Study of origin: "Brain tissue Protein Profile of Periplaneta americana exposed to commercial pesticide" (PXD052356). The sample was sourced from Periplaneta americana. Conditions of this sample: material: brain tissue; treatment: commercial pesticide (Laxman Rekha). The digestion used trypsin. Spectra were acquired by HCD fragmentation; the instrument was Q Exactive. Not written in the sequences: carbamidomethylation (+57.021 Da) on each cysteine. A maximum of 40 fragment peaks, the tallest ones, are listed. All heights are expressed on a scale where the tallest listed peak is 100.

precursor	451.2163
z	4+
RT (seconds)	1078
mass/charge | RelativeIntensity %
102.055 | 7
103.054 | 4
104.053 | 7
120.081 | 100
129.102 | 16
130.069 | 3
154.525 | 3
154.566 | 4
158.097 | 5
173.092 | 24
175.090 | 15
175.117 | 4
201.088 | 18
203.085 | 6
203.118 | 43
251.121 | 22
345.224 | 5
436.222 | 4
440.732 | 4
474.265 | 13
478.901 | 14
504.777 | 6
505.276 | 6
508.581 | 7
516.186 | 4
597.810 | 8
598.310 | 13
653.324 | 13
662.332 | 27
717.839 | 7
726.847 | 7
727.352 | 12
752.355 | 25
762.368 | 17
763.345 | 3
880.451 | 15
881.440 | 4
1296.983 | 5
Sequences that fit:
- FMAEEADKKYDEVAR (0.99)
Modifications: none
Theoretical neutral mass: 1800.8352 Da
Bonds covered: 10 of 14
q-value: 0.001
Fragment matches: imm(F) 120.081, y11^2+ 662.332, y6 752.355, int. AE-28 173.092, a2 251.121, int. AE 201.088, y13^2+ 762.368, y7 880.451, int. MA-28 175.090, y4 474.265, y11-18^2+ 653.324, y10^2+ 597.810, y13^3+ 508.581, y12-18^2+ 717.839, imm(E) 102.055, y12^2+ 726.847, imm(M) 104.053, int. MA 203.085, y8^2+ iso1 505.276, y8^2+ 504.777, y3 345.224, y7^2+ 440.732, y1 175.117